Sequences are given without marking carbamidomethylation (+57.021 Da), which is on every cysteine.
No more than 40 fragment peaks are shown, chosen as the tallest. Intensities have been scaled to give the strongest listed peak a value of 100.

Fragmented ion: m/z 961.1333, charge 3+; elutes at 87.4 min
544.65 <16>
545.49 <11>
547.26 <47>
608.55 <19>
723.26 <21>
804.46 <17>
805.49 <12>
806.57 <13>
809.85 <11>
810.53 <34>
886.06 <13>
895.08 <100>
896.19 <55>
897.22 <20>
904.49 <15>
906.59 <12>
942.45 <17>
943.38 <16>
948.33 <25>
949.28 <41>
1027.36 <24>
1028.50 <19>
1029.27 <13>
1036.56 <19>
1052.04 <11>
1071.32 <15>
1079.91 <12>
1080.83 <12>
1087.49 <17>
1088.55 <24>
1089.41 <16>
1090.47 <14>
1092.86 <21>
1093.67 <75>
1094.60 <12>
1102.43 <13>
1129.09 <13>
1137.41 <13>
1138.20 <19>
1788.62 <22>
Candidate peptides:
* AFQQEGGDAWQQLLTDGLHFSGKGYK (prob. 60%)
Observed mass: 2880.378 Da
Peak assignments:
y9 1036.56
y10 1093.67
y10++ 547.26
b9 904.49
b16 1788.62
b16++ 895.08
b16-H2O++ 886.06
y8-NH3 or b25-H2O+++ 906.59
y10 iso1 1094.60

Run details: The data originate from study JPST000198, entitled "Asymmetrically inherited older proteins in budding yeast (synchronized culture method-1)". This one is from Saccharomyces cerevisiae. Sample details: material: daughter cells; treatment: alpha-factor synchronization; time: one cell cycle after G1 release; fraction: fraction 3. The peptides result from digestion with trypsin. What were the spectra measured on? LTQ Orbitrap. Fragments were measured at unit resolution, so match them within 0.5 m/z.